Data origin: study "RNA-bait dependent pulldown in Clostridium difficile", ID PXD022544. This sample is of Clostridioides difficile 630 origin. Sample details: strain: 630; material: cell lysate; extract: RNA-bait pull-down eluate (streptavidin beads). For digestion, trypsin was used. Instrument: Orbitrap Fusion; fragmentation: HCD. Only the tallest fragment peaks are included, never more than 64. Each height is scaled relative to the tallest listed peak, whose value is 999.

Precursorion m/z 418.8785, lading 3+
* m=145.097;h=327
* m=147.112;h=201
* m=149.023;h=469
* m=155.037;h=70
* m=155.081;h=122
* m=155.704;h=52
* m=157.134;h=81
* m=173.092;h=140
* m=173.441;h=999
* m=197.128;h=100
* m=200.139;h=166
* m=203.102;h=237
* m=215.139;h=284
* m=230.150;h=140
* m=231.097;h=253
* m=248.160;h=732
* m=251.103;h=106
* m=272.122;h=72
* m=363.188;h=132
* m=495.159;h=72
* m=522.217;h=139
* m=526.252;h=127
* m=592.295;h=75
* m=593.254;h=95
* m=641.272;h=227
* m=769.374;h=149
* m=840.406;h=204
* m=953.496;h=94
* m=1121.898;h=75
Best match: ATEIAKDYDTK
Match probability: 99%
Elemental formula: C54H87N13O21
Monoisotopic mass: 1253.6139 Da
Precursor error: -0.2 ppm
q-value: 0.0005
Taxon: Clostridioides difficile
Neutral mass: 1253.614 Da
Stretches of unproven order: none
Marked peaks: 145.10 [a2], 147.11 [y1], 155.08 [b2-H2O], 173.09 [b2], 200.14 [internal-AK], 203.10 [internal-TE-CO], 230.15 [y2-H2O], 231.10 [internal-TE], 248.16 [y2], 363.19 [y3], 522.22 [internal-KDYD], 526.25 [y4], 592.30 [y10^2], 641.27 [y5], 769.37 [y6], 840.41 [y7], 953.50 [y8]